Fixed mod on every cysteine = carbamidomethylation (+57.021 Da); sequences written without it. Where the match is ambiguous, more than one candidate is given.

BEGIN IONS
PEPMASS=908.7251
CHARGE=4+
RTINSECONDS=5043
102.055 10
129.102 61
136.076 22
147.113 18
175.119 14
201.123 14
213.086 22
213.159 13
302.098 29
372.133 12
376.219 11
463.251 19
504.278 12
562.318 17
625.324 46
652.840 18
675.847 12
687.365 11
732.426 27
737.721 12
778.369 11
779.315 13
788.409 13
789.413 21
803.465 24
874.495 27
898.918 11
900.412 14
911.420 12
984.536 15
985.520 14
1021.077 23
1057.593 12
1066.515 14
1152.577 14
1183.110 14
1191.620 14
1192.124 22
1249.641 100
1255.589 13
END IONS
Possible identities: {"KTLDAEVVEKPAKEETVVENATPDYAAGLVSTQK selected as M+1": 0.90}
Modifications: none
Monoisotopic mass: 3629.8676 Da
Intensity explained: 65%
Bond coverage: 11 of 33
Protein: Negative elongation factor A (NELFA, Q9H3P2)
Fragment ions:
102.055 → immonium E
129.102 → y1-H2O
136.076 → immonium Y
147.113 → y1
201.123 → int TV
213.086 → int PD
213.159 → int LV
376.219 → y3
463.251 → y4
562.318 → y5
625.324 → y12^2
675.847 → y13^2
732.426 → y7
803.465 → y8
874.495 → y9
985.520 → b9
1152.577 → y11
1183.110 → b22-NH3^2
1191.620 → b22^2
1192.124 → b22^2 M+1
1249.641 → y12

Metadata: The sample was prepared from Homo sapiens. The sample: method: strong cation exchange fractionation; extract: strong cation exchange peptide fraction; fraction: SCX fraction 4. Proteins were proteolysed with trypsin. Fragmented using HCD.